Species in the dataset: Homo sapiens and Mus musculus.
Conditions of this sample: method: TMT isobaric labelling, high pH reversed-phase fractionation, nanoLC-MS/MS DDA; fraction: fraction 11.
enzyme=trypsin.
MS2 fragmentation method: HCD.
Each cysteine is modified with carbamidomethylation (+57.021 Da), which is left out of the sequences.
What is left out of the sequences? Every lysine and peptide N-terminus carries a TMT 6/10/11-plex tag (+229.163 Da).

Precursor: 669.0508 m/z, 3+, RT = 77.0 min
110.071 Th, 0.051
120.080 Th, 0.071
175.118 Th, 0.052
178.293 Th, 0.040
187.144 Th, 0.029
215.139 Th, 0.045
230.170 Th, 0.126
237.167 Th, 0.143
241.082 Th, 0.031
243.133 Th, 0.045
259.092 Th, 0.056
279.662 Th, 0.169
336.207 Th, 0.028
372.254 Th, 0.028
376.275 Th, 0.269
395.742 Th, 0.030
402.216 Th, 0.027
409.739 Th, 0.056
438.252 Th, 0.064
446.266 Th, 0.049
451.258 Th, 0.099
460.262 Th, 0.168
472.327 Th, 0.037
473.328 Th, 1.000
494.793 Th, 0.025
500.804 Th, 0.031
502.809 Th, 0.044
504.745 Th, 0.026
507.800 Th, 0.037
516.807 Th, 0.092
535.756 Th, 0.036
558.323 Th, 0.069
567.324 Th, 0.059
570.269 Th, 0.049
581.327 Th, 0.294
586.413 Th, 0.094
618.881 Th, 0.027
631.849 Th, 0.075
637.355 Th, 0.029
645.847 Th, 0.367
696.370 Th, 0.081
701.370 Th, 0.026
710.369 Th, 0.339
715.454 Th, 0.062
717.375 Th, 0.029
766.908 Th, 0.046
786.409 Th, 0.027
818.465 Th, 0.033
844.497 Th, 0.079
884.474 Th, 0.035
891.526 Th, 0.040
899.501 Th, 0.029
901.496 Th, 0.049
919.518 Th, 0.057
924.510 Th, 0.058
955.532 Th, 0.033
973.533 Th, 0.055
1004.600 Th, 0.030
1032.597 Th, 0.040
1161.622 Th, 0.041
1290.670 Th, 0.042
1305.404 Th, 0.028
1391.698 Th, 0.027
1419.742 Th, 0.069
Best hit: RGDIFTLEEELPK (confidence 99%)
Modified residues: only the fixed ones; Elemental formula: C85[13C]8H151N19[15N]2O27; Calculated mass: 2004.1297 Da; Mass error: +0.4 ppm; Explained intensity: 77%; Precursor neutral mass: 2004.131 Da; Order not fixed by the main ion series: R1-D3
Annotation:
110.071 Th, 0.051 (none)
120.080 Th, 0.071 (immonium F)
175.118 Th, 0.052 (none)
178.293 Th, 0.040 (none)
187.144 Th, 0.029 (int(TL-CO))
215.139 Th, 0.045 (int(TL))
230.170 Th, 0.126 (whole tag)
237.167 Th, 0.143 (y2++)
241.082 Th, 0.031 (int(EE-H2O))
243.133 Th, 0.045 (int(LE))
259.092 Th, 0.056 (int(EE))
279.662 Th, 0.169 (b3++)
336.207 Th, 0.028 (b4++)
372.254 Th, 0.028 (none)
376.275 Th, 0.269 (y1)
395.742 Th, 0.030 (none)
402.216 Th, 0.027 (none)
409.739 Th, 0.056 (b5++)
438.252 Th, 0.064 (none)
446.266 Th, 0.049 (none)
451.258 Th, 0.099 (b6-H2O++)
460.262 Th, 0.168 (b6++)
472.327 Th, 0.037 (none)
473.328 Th, 1.000 (y2)
494.793 Th, 0.025 (none)
500.804 Th, 0.031 (none)
502.809 Th, 0.044 (none)
504.745 Th, 0.026 (none)
507.800 Th, 0.037 (b7-H2O++)
516.807 Th, 0.092 (b7++)
535.756 Th, 0.036 (none)
558.323 Th, 0.069 (b3)
567.324 Th, 0.059 (none)
570.269 Th, 0.049 (none)
581.327 Th, 0.294 (b8++)
586.413 Th, 0.094 (y3)
618.881 Th, 0.027 (none)
631.849 Th, 0.075 (none)
637.355 Th, 0.029 (none)
645.847 Th, 0.367 (b9++)
696.370 Th, 0.081 (none)
701.370 Th, 0.026 (b10-H2O++)
710.369 Th, 0.339 (b10++)
715.454 Th, 0.062 (y4)
717.375 Th, 0.029 (none)
766.908 Th, 0.046 (b11++)
786.409 Th, 0.027 (none)
818.465 Th, 0.033 (b5)
844.497 Th, 0.079 (y5)
884.474 Th, 0.035 (none)
891.526 Th, 0.040 (a6)
899.501 Th, 0.029 (none)
901.496 Th, 0.049 (none)
919.518 Th, 0.057 (b6)
924.510 Th, 0.058 (none)
955.532 Th, 0.033 (y6-H2O)
973.533 Th, 0.055 (y6)
1004.600 Th, 0.030 (none)
1032.597 Th, 0.040 (b7)
1161.622 Th, 0.041 (none)
1290.670 Th, 0.042 (none)
1305.404 Th, 0.028 (none)
1391.698 Th, 0.027 (none)
1419.742 Th, 0.069 (b10)